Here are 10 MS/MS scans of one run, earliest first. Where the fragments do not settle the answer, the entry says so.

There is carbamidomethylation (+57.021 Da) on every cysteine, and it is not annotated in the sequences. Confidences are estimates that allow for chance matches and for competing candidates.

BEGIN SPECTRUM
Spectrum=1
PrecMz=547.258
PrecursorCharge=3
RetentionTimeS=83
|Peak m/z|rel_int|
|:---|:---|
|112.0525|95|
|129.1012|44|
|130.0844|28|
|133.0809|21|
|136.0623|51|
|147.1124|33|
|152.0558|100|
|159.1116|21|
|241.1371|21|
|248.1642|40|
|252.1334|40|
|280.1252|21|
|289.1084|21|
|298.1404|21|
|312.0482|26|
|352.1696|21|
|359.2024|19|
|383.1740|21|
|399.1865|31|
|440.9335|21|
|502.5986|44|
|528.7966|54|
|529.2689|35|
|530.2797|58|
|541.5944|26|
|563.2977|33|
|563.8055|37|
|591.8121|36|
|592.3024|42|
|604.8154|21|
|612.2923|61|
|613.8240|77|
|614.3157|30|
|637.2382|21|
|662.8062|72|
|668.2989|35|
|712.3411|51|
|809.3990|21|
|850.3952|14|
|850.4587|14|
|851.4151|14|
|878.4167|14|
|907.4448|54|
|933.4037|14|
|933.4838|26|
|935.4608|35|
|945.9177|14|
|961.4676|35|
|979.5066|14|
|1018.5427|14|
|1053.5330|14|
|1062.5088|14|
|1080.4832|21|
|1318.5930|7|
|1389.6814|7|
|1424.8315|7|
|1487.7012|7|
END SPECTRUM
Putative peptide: ESVTS(ph)PDRETPLTK
Confidence in the match: 0.85
Close rivals: none
Modified residues: phosphorylation on S5; Monoisotopic mass: 1638.7502 Da; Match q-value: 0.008
Peaks accounted for:
y1-H2O 129.10
y1-NH3 130.08
y1 147.11
y2 248.16
b3-H2O 298.14
b4-H2O 399.19
y9^2 528.80
y10-H3PO4^2 563.30
y10^2 612.29
y11-H3PO4^2 613.82
y11^2 662.81
y12^2 712.34

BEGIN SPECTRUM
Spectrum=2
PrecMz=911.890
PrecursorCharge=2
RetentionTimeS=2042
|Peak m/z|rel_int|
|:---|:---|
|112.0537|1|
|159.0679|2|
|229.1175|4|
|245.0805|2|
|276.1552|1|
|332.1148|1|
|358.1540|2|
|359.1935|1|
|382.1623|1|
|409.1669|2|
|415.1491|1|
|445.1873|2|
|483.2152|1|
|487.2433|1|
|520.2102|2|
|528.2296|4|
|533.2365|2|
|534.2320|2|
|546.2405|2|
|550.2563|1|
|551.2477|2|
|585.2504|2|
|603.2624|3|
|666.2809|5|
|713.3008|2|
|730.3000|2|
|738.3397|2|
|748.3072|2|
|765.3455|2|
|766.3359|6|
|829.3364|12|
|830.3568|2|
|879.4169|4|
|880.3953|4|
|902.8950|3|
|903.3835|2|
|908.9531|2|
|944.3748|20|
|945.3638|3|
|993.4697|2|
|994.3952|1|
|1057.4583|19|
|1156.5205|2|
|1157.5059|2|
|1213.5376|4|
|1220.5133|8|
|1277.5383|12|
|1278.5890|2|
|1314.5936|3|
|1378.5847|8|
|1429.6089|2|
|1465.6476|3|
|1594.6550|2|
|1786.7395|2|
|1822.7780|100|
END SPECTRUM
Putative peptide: LDESTGYIDYDQM(ox)EK
Confidence in the match: 0.99
Close rivals: none
Modified residues: oxidation on M13; Monoisotopic mass: 1821.7615 Da; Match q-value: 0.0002
Peaks accounted for:
b2 229.12
y2 276.16
b3 358.15
y3-CH4SO 359.19
b4 445.19
b5-H2O 528.23
y4-H2O 533.24
y4-NH3 534.23
b5 546.24
y4 551.25
b6-H2O 585.25
b6 603.26
y5 666.28
b7-H2O 748.31
y6-CH4SO 765.35
b7 766.34
y6 829.34
b8 879.42
p-H2O^2 902.90
p-NH3^2 903.38
y7 944.37
y8 1057.46
y9-CH4SO 1156.52
b10 1157.51
y10-CH4SO 1213.54
y9 1220.51
y10 1277.54
y11-CH4SO 1314.59
y11 1378.58
y13 1594.66
p 1822.78

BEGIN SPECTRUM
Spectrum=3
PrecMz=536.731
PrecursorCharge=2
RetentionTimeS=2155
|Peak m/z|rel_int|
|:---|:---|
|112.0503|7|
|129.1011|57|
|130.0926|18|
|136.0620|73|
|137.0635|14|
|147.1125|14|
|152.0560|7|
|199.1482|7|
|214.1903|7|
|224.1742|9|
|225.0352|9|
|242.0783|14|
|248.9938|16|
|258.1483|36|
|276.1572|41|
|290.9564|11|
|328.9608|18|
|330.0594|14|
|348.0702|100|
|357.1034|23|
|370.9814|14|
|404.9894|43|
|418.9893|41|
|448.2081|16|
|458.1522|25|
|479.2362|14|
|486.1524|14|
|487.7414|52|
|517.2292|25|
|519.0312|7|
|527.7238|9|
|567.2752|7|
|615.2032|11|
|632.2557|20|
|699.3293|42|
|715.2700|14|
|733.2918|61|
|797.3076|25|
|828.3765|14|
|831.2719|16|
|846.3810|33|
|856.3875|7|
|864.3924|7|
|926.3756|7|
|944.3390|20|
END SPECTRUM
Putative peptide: KLTDS(ph)GDEK
Confidence in the match: 0.99
Close rivals: none
Modified residues: phosphorylation on S5; Monoisotopic mass: 1071.4485 Da; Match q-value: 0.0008
Peaks accounted for:
y1-H2O 129.10
y1 147.11
a2 214.19
b2-H2O 224.17
y2-H2O 258.15
y2 276.16
y6-NH3^2 357.10
y4 448.21
p-H3PO4^2 487.74
y5-H3PO4 517.23
p-H2O^2 527.72
y5 615.20
y6-H3PO4 632.26
b7-H3PO4 699.33
y7-H3PO4 733.29
b7 797.31
b8-H3PO4 828.38
y7 831.27
y8-H3PO4 846.38

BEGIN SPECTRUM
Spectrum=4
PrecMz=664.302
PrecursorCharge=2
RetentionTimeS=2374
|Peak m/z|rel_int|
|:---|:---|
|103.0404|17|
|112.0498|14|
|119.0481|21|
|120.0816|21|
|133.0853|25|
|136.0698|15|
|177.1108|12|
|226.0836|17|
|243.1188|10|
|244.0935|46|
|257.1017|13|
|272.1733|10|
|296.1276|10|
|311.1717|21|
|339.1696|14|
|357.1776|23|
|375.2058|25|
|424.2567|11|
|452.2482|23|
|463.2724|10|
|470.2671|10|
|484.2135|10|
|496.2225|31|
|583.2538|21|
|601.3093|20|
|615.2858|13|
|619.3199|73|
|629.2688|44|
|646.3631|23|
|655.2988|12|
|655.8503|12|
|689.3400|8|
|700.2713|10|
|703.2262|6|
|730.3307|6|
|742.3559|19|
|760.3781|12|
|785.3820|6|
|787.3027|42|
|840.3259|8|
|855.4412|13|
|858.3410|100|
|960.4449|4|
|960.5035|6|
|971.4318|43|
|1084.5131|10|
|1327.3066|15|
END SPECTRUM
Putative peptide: ENIIASASS(ph)PMK
Confidence in the match: 0.80
Close rivals: ENIIASAS(ph)SPMK 0.15
The fragments leave the site open.
Peaks accounted for, assuming the first:
b2-H2O 226.08
b2 244.09
b3-H2O 339.17
b3 357.18
y3 375.21
b4-H2O 452.25
b4 470.27
p-H2O^2 655.30
y7-H3PO4 689.34
y6 700.27
y8-H3PO4 760.38
y7 787.30
y8-H2O 840.33
y8 858.34
y9 971.43
y10 1084.51

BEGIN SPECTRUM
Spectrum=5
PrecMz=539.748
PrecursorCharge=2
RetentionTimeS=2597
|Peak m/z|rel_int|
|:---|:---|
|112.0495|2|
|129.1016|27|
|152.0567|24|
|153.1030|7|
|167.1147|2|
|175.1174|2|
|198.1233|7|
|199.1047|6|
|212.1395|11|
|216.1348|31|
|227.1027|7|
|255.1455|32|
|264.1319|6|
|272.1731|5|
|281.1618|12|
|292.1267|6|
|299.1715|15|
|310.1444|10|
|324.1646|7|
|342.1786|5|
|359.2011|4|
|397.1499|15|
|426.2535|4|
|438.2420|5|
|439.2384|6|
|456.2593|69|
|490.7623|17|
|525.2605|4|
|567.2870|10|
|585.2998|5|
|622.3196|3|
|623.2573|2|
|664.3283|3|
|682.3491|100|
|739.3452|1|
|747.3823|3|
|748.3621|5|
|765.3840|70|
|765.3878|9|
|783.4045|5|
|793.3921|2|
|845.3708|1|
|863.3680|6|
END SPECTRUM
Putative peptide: SKT(ph)PEPSPR
Confidence in the match: 0.98
Close rivals: none
Modified residues: phosphorylation on T3; Monoisotopic mass: 1077.4856 Da; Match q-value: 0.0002
Peaks accounted for:
y1 175.12
b2-H2O 198.12
b2-NH3 199.10
b2 216.13
int. PE 227.10
y2-NH3 255.15
y2 272.17
b3-H3PO4 299.17
y3-NH3 342.18
y3 359.20
b3 397.15
y4-H2O 438.24
y4-NH3 439.24
y4 456.26
p-H3PO4^2 490.76
b5-H3PO4 525.26
y5-H2O 567.29
y5 585.30
b6-H3PO4 622.32
y6 682.35
y7-H3PO4 765.39
y7-H2O 845.37
y7 863.37

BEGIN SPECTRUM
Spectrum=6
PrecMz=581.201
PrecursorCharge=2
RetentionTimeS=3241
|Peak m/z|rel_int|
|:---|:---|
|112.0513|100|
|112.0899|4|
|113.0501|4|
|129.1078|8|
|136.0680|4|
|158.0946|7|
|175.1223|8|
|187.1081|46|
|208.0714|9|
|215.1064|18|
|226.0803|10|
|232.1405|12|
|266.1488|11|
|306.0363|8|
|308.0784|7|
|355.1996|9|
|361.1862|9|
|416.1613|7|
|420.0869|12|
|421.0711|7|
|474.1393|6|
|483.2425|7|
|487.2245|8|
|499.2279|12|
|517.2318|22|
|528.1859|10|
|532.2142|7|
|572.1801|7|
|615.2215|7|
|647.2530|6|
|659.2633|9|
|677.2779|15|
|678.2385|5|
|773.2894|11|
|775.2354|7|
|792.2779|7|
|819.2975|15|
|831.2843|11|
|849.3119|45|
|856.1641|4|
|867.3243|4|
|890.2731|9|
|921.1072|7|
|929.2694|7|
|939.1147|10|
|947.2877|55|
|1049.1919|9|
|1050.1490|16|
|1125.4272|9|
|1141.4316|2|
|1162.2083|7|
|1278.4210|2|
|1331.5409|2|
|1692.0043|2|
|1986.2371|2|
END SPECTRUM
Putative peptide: DVGDCSS(ph)EGR
Confidence in the match: 0.90
Close rivals: DVGDCS(ph)SEGR 0.05
The fragments leave the site open.
Modified residues: phosphorylation on S7; Monoisotopic mass: 1160.3805 Da; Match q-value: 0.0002
Peaks accounted for, assuming the first:
y1-NH3 158.09
y1 175.12
a2 187.11
b2 215.11
y2 232.14
y3 361.19
y5-H3PO4 517.23
y4 528.19
p-H3PO4^2 532.21
y5 615.22
y6-H3PO4 677.28
y6 775.24
y8-H3PO4 849.31
y7 890.27
y8-H2O 929.27
y8 947.29

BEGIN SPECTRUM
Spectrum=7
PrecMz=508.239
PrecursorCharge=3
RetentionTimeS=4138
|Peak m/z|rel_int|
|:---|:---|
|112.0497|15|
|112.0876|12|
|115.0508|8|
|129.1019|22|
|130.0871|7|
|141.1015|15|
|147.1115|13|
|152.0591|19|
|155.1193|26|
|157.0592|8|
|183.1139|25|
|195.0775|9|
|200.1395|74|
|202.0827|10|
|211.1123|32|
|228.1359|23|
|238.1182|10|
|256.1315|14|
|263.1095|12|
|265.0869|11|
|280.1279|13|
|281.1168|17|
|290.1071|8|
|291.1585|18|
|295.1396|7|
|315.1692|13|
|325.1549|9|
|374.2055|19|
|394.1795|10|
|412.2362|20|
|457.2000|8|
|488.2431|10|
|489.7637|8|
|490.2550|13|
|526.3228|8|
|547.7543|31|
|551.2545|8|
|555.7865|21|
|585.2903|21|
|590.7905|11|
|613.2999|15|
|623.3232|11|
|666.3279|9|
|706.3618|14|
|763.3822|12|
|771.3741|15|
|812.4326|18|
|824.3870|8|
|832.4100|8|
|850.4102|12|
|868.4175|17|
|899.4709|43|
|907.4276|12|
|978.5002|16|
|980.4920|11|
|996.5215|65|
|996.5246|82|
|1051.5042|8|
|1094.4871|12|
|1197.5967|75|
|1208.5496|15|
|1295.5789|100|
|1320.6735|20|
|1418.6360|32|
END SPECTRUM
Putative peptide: NLSNPSARPNTGS(ph)K
Confidence in the match: 0.75
Close rivals: NLSNPSARPNT(ph)GSK 0.20
The fragments leave the site open.
Peaks accounted for, assuming the first:
immonium R-NH3 112.09
y1-H2O 129.10
y1-NH3 130.09
y1 147.11
a2 200.14
int. SN 202.08
b2-NH3 211.11
b2 228.14
int. PSA-H2O 238.12
int. PSA 256.13
b3 315.17
y4-H3PO4 374.21
y5-H3PO4 488.24
y10^2 547.75
y11-H3PO4^2 555.79
y6-H3PO4 585.29
b6 613.30
b7-H2O 666.33
y8-H3PO4 812.43
y9-H3PO4 899.47
y10-H3PO4 996.52
y10 1094.49
y12-H3PO4 1197.60
y11 1208.55
y12 1295.58

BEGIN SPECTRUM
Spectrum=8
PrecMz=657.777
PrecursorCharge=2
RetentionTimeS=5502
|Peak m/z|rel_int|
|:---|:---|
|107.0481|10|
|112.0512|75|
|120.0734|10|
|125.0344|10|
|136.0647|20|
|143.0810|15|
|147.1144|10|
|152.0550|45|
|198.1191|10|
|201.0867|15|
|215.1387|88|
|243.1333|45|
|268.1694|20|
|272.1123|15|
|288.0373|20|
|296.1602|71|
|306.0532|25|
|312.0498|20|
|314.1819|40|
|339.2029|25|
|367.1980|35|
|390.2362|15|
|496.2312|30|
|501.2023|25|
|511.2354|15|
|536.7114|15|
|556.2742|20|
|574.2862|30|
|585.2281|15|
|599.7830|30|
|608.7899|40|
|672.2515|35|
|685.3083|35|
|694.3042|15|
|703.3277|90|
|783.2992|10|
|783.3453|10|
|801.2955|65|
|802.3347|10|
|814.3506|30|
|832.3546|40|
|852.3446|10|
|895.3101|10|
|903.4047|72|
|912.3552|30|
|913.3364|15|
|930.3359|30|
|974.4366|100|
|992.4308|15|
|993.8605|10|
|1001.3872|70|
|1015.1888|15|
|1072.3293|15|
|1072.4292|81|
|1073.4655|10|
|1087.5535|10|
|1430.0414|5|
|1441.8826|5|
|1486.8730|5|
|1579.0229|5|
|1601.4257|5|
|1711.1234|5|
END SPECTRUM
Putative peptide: ELAAEESDGS(ph)VK
Confidence in the match: 0.80
Close rivals: ELAAEES(ph)DGSVK 0.15
The fragments leave the site open.
Peaks accounted for, assuming the first:
int. AA 143.08
y1 147.11
int. AE 201.09
a2 215.14
b2 243.13
b3-H2O 296.16
b4-H2O 367.20
b5-H2O 496.23
y9^2 501.20
y10^2 536.71
y6-H3PO4 574.29
y5 585.23
p-H3PO4^2 608.79
y6 672.25
y7-H3PO4 703.33
y7-H2O 783.30
y7 801.30
y8-H3PO4 832.35
y9-H3PO4 903.40
y8-NH3 913.34
y8 930.34
y10-H3PO4 974.44
y9 1001.39
y10 1072.43

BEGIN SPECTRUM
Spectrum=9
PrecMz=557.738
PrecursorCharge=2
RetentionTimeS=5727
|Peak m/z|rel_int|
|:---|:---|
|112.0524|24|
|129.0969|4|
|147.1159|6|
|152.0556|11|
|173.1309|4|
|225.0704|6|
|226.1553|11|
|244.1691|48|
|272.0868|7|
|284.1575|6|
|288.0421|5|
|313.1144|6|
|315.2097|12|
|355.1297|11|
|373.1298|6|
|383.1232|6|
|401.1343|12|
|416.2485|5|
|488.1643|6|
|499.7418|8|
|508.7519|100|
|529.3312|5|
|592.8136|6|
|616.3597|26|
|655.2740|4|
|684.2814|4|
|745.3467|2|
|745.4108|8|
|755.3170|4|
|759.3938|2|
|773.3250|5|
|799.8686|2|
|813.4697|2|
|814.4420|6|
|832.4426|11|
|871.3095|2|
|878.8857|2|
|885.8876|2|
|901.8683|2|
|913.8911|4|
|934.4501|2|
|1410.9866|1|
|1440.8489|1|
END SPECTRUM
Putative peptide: S(ph)DSESITAPK
Confidence in the match: 0.90
Close rivals: SDS(ph)ESITAPK 0.05
The fragments leave the site open.
Modified residues: phosphorylation on S1; Monoisotopic mass: 1113.4591 Da; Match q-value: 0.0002; Taxon: Arabidopsis thaliana
Peaks accounted for, assuming the first:
y2-H2O 226.16
y2 244.17
b3-H3PO4 272.09
b4-H3PO4 401.13
y4 416.25
b5-H3PO4 488.16
p-H3PO4^2 508.75
y5 529.33
y6 616.36
y7 745.41
b8-H3PO4 773.33
y8-H2O 814.44
y8 832.44
b8 871.31

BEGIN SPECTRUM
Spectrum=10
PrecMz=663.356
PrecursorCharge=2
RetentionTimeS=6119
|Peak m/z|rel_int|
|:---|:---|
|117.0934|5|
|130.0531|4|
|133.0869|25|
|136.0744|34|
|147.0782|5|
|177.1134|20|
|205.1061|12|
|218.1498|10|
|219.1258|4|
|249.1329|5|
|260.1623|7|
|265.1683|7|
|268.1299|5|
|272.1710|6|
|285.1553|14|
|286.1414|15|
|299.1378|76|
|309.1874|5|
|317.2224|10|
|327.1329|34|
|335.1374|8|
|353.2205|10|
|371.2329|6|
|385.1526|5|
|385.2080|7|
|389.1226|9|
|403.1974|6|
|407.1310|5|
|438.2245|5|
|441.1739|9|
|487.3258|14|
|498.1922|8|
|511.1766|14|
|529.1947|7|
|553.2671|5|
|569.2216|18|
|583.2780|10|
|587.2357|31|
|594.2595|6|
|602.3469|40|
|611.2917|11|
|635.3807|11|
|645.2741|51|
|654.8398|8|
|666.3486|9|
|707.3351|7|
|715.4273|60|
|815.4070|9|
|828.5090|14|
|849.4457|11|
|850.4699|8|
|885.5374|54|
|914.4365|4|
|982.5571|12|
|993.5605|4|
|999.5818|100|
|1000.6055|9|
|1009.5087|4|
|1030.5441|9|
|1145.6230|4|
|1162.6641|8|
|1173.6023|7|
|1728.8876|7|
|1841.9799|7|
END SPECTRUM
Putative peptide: YYNGLIDGLVAK
Confidence in the match: 0.99
Close rivals: none
Modified residues: none; Monoisotopic mass: 1324.7027 Da; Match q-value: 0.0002
Peaks accounted for:
immonium Y 136.07
y2 218.15
int. NGL 285.16
int. IDG 286.14
a2 299.14
y3 317.22
b2 327.13
int. DGLV 385.21
b3 441.17
y5 487.33
b4 498.19
b5-NH3 594.26
y6 602.35
b5 611.29
p-NH3^2 654.84
b6-NH3 707.34
y7 715.43
y8 828.51
y9 885.54
y10-NH3 982.56
y10 999.58
b9 1009.51
y11-NH3 1145.62
y11 1162.66

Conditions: Taxon: Arabidopsis thaliana. Protease: trypsin. Measured on TripleTOF 5600.